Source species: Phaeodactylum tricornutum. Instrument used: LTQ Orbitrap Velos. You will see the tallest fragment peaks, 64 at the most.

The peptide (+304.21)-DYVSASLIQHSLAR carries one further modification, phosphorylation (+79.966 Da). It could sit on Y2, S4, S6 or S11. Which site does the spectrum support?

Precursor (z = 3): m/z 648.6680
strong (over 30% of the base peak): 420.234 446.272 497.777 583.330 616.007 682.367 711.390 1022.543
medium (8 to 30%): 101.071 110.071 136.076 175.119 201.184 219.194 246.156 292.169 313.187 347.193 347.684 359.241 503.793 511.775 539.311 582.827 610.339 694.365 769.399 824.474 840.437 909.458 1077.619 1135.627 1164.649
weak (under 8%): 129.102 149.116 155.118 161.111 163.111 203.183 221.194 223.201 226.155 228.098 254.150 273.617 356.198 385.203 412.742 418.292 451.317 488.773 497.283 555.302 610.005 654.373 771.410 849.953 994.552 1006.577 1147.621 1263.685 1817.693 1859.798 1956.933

S6 bears the modification, and the peptide is (+304.21)-DYVSAS(+79.97)LIQHSLAR. With the modification on S6 there is a fit to b4 at 769.399 and b5 at 840.437; with it on S4 there is not. The fragment evidence, b3 at 682.367, b4 at 769.399 and b5 at 840.437, agrees with S6 but not with Y2. On the basis of y4 at 446.272, y5 at 583.330 and y6 at 711.390, the site that fits is S6, not S11.

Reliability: 0.99
What each peak is: y5 (583.330); precursor-98(3+) (616.007); y6 (711.390); b3 (682.367); b1 (420.234); y4 (446.272); b7-98 (1022.543); y11-98 (1164.649); y7 (824.474); b6-98 (909.458); immonium Y (136.076); immonium H (110.071); y1 (175.119); b8-98 (1135.627); y5(2+) (292.169); b4 (769.399); y6-18(2+) (347.193); y6-17(2+) (347.684); y6-17 (694.365); y10-98 (1077.619); y11-98(2+) (582.827); y9-98(2+) (503.793); y10-98(2+) (539.311); immonium Q (101.071); y2 (246.156); y3 (359.241); b5 (840.437); b9-98 (1263.685); y9-98 (1006.577); a2 (555.302); y7(2+) (412.742); y6(2+) (356.198); a3 (654.373)